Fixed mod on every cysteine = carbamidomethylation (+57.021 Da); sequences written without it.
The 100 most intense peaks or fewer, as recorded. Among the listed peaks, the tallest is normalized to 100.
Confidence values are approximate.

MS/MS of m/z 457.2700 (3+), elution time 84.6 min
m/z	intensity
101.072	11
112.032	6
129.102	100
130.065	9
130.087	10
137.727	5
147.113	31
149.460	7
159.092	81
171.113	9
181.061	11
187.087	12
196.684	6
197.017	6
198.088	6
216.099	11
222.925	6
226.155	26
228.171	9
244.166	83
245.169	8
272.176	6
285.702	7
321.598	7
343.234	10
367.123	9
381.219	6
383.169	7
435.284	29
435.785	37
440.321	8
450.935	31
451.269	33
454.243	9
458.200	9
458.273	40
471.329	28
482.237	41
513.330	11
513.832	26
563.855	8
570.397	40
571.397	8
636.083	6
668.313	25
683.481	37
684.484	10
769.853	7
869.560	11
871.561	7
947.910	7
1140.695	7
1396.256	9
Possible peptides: {"QNTGVWLVKVPK isolated at M+1": 0.90}
PTMs: none; Formula: C64H105N17O16; Explained intensity: 79%; Bonds covered: 9 of 11; Protein: General transcription factor IIF subunit 2 (GTF2F2, P13984); Location: 14-25; Residues the ladder does not order: Q1-N2, G4-V5
Peaks accounted for: 101.072 -> a1 | 129.102 -> y1-H2O | 130.087 -> y1-NH3 | 147.113 -> y1 | 159.092 -> imm W | 198.088 -> internal NT-H2O | 216.099 -> internal NT | 226.155 -> y2-H2O | 228.171 -> internal VK | 244.166 -> y2 | 245.169 -> y2 iso1 | 285.702 -> y5++ | 343.234 -> y3 | 383.169 -> b4-H2O | 435.284 -> y7++ | 435.785 -> y7++ iso1 | 440.321 -> internal LVKV | 450.935 -> precursor-H2O+++ | 451.269 -> precursor-H2O+++ iso1 | 471.329 -> y4 | 482.237 -> b5-H2O | 513.330 -> y9++ | 513.832 -> y9++ iso1 | 563.855 -> y10++ | 570.397 -> y5 | 571.397 -> y5 iso1 | 668.313 -> b6-H2O | 683.481 -> y6 | 684.484 -> y6 iso1 | 869.560 -> y7

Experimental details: Organism: Homo sapiens. Conditions of this sample: strain: K562; material: cytoplasmic fraction; extract: total protein; method: nanoLC-MS/MS Q Exactive Plus, data-dependent. Protease used: trypsin. The experiment used HCD for fragmentation.